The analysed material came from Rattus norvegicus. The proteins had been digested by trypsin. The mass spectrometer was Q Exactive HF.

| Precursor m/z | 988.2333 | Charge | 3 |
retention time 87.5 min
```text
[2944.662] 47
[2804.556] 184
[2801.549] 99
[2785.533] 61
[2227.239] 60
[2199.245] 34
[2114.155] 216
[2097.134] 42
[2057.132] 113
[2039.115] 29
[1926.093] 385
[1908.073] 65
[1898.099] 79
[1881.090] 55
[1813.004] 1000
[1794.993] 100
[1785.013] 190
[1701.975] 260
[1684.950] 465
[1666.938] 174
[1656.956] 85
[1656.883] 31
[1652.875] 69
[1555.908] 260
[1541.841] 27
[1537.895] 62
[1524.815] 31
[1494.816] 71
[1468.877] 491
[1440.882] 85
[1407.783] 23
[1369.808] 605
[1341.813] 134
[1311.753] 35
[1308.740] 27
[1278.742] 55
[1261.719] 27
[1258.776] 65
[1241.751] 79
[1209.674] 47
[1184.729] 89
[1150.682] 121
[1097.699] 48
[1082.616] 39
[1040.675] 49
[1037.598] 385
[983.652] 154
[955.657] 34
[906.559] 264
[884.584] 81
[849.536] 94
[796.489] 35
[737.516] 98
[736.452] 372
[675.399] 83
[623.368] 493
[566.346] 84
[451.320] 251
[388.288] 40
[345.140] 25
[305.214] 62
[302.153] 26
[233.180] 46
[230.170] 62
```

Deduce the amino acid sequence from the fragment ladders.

With a charge of 3+, the precursor at m/z 988.2333 amounts to 2961.678 Da as a neutral molecule.

From a start of water plus a proton (19.018), the y ions read from the C-terminal end:
y1 451.320: +432.302 = K(+304.21)
y2 566.346: +115.026 = D
y3 623.368: +57.022 = G
y4 736.452: +113.084 = L/I
y5 849.536: +113.084 = L/I
y6 906.559: +57.023 = G
y7 1037.598: +131.039 = M
y8 1150.682: +113.084 = L/I
y9 1278.742: +128.060 = Q
y10 1407.783: +129.041 = E
y11 1494.816: +87.033 = S
Subtracting the last y ion from MH+: 1467.87 = a stretch that the mass alone does not identify

b ladder (N-terminus first), start = proton (1.007):
b1 737.516: +736.509 = K(+304.21) with the terminal +304.21
b2 884.584: +147.068 = F
b3 983.652: +99.068 = V
b4 1040.675: +57.023 = G
b5 1097.699: +57.024 = G
b6 1184.729: +87.030 = S
b7 1241.751: +57.022 = G
b8 1369.808: +128.057 = Q
b9 1468.877: +99.069 = V
b10 1555.908: +87.031 = S
b11 1684.950: +129.042 = E
b12 1813.004: +128.054 = Q
b13 1926.093: +113.089 = L/I
b14 2057.132: +131.039 = M
b15 2114.155: +57.023 = G
b16 2227.239: +113.084 = L/I

The peptide (tmtpro)-K(tmtpro)FVGGSGQVSEQIMGLLGDK(tmtpro) is the match, with a theoretical mass of 2961.678 Da. Telling L from I takes more than these masses.

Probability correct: 0.99
Labelled peaks: 451.320 y1 +K(tmtpro) | 566.346 y2 +D | 623.368 y3 +G | 736.452 y4 +L | 849.536 y5 +L | 906.559 y6 +G | 1037.598 y7 +M | 1150.682 y8 +I | 1278.742 y9 +Q | 1407.783 y10 +E | 1494.816 y11 +S | 737.516 b1 +(tmtpro)-K(tmtpro) | 884.584 b2 +F | 983.652 b3 +V | 1040.675 b4 +G | 1097.699 b5 +G | 1184.729 b6 +S | 1241.751 b7 +G | 1369.808 b8 +Q | 1468.877 b9 +V | 1555.908 b10 +S | 1684.950 b11 +E | 1813.004 b12 +Q | 1926.093 b13 +I | 2057.132 b14 +M | 2114.155 b15 +G | 2227.239 b16 +L | 1261.719 y9-NH3 | 1537.895 b10-H2O | 1666.938 b11-H2O | 1794.993 b12-H2O | 1908.073 b13-H2O | 2039.115 b14-H2O | 2097.134 b15-NH3 | 955.657 a3 | 1341.813 a8 | 1440.882 a9 | 1656.956 a11 | 1785.013 a12 | 1898.099 a13 | 2199.245 a16 | 302.153 int IMG | 345.140 int SEQ | 305.214 whole tag